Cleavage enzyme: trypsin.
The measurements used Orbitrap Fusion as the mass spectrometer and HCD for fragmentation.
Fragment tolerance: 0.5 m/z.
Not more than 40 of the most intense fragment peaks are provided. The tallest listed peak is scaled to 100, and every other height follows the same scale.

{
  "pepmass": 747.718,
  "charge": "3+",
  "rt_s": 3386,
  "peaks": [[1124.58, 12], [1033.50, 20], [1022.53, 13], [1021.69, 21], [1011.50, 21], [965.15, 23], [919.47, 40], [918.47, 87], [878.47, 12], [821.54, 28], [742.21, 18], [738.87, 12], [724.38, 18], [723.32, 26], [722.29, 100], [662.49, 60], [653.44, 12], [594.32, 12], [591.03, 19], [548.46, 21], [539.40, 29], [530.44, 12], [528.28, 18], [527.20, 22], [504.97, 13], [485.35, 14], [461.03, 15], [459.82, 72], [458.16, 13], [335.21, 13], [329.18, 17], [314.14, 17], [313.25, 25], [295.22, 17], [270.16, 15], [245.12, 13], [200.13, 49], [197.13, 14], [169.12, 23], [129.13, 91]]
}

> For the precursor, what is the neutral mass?
2240.132 Da, obtained as 3 × (m/z − 1.00728).

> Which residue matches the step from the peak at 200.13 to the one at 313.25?
A gap of 113.12 fits leucine or isoleucine (L/I), residue mass 113.08.

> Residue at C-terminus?
Lysine, K.

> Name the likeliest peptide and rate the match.
AKIGVISHDSSIDPVGAC(cam)VGMK, 0.99

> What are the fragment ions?
| m/z | ion |
|---|---|
| 129.13 | y1-H2O+ |
| 200.13 | b2+ |
| 295.22 | b3-H2O+ |
| 313.25 | b3+ |
| 335.21 | y3+ |
| 459.82 | y9++ |
| 504.97 | b10++ |
| 539.40 | b11-H2O++ |
| 548.46 | b11++ |
| 594.32 | y5+ |
| 653.44 | b13-H2O++ |
| 662.49 | b13++ |
| 722.29 | y7+ |
| 723.32 | y7+ isotope |
| 821.54 | y8+ or y16-H2O++ |
| 918.47 | y9+ |
| 919.47 | y9+ isotope |
| 965.15 | y19++ |
| 1021.69 | y20++ |
| 1033.50 | y10+ |

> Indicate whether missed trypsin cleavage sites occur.
Missed cleavages: 1; C-terminal to K2.

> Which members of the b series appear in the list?
b2, b3, b10, b11 and b13.

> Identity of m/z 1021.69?
Assignment for m/z 1021.69: y20++, i.e. the last 20 residues (IGVISHDSSIDPVGACVGMK), charge 2+.